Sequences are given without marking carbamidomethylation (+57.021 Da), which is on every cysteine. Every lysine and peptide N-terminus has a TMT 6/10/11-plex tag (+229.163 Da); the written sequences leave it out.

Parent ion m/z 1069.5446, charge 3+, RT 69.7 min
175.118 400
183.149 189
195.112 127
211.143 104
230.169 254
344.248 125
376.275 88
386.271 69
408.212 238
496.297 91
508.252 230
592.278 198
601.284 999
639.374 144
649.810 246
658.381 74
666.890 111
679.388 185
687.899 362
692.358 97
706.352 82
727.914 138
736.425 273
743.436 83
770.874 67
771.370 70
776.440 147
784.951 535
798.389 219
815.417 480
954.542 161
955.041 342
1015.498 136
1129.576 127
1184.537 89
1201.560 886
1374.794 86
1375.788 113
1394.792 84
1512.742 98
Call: REGAGDAEADPLEPPPPQQQLGLS[+79.9663]LRR (prob. 0.90)
Error: +1.1 ppm | Explained intensity: 83% | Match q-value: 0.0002 | Precursor neutral mass: 3205.612 Da
Interpreted peaks: y1 (175.118), internal-PL-CO (183.149), internal-PP (195.112), internal-PL (211.143), cleaved tag (230.169), b1 (386.271), b6++ (408.212), b8++ (508.252), b10-H2O++ (592.278), b10++ (601.284), y11-H3PO4++ (639.374), b11++ (649.810), y12-H3PO4++ (687.899), b12++ (706.352), y13-H3PO4++ (736.425), b13++ (770.874), b13++ iso1 (771.370), y14-H3PO4++ (784.951), b6-NH3 (798.389), b6 (815.417), y17-H3PO4++ (954.542), y17-H3PO4++ iso1 (955.041), b8 (1015.498), b10-NH3 (1184.537), b10 (1201.560), y12-H3PO4 (1374.794), y12-H3PO4 iso1 (1375.788)

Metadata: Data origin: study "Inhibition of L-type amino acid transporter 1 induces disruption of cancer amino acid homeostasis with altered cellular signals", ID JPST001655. Source organism: Homo sapiens. Phosphoproteomics of three human biliary tract cancer cell lines treated briefly with the LAT1 inhibitor JPH203 versus untreated controls. Cells were treated for 15 or 30 minutes to find immediate phosphorylation signaling changes. The sample: material: biliary tract cancer cells; strain: KKU-100; time: 15 min; extract: Fe(III)-IMAC phosphopeptide enrichment. The digesting enzyme was trypsin. Source instrument: Q Exactive.